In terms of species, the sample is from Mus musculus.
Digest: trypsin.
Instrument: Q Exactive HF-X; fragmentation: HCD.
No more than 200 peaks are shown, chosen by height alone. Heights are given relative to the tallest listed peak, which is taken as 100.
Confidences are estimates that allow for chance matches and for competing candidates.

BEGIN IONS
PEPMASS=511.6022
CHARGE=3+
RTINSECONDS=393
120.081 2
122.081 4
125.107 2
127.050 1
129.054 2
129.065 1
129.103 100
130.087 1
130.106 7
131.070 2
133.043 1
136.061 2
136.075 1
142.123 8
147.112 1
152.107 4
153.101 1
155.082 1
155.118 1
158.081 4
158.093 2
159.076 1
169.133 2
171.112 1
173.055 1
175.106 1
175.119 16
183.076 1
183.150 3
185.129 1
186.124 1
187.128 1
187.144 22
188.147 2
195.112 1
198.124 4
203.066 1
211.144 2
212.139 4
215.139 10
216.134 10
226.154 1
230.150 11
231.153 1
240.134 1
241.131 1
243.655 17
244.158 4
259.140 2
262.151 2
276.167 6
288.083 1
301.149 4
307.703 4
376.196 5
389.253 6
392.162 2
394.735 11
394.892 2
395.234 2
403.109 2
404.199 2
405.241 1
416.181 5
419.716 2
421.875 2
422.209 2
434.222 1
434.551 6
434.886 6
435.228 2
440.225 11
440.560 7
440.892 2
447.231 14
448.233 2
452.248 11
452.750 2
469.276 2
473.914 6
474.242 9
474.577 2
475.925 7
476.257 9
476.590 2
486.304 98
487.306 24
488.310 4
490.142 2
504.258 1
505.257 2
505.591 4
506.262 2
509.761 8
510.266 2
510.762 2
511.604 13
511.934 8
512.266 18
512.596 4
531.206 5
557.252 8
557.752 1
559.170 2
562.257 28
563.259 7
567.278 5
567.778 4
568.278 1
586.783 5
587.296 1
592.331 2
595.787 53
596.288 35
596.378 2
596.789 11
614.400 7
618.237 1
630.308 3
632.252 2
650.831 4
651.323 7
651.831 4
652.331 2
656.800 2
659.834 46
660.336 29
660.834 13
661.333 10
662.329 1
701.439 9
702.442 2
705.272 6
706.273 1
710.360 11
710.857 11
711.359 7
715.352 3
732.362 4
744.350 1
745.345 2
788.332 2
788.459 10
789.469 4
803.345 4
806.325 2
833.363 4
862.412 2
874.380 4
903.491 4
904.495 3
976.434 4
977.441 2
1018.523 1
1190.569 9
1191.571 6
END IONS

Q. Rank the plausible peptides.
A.
1) LTKGDDDSSKPITR | 99%

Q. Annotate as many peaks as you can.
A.
y1	175.12
y2	276.17
y3	389.25
y4	486.30
y4 2+	243.66
y5	614.40
y5 2+	307.70
y6	701.44
y7	788.46
y7 2+	394.74
y8	903.49
y8 2+	452.25
y9	1018.52
y9 2+	509.76
y10 2+	567.28
y11	1190.57
y11 2+	595.79
y12 2+	659.83
y12 3+	440.23
y13 2+	710.36
b2	215.14
b6	630.31
b7	745.35
y1-NH3	158.09
y2-NH3	259.14
y3-H2O 2+	186.12
y4-NH3	469.28
y11-H2O 2+	586.78
y12-H2O 2+	650.83
y12-NH3 2+	651.32
a2	187.14
p-H2O 3+	505.59
p 3+	511.60
GD internal	173.06
PI-CO internal	183.15
SK-H2O internal	198.12
DS internal	203.07
PI internal	211.14
TK-H2O internal	212.14
SK internal	216.13
KP internal	226.15
TK internal	230.15
GDD internal	288.08
KGD internal	301.15
GDDD internal	403.11
KGDD internal	416.18
a2 iso1	188.15
TK internal iso1	231.15
y4 2+ iso1	244.16
y7 2+ iso1	395.23
y12 3+ iso1	440.56
y12 3+ iso2	440.89
y8 2+ iso1	452.75
y4 iso1	487.31
y4 iso2	488.31
y9 2+ iso1	510.27
p 3+ iso1	511.93
y10 2+ iso1	567.78
y10 2+ iso2	568.28
y11 2+ iso1	596.29
y11 2+ iso2	596.79
y12-NH3 2+ iso1	651.83
y12-NH3 2+ iso2	652.33
y12 2+ iso1	660.34
y12 2+ iso2	660.83
y12 2+ iso3	661.33
y6 iso1	702.44
y13 2+ iso1	710.86
y13 2+ iso2	711.36
y7 iso1	789.47
y8 iso1	904.50
y11 iso1	1191.57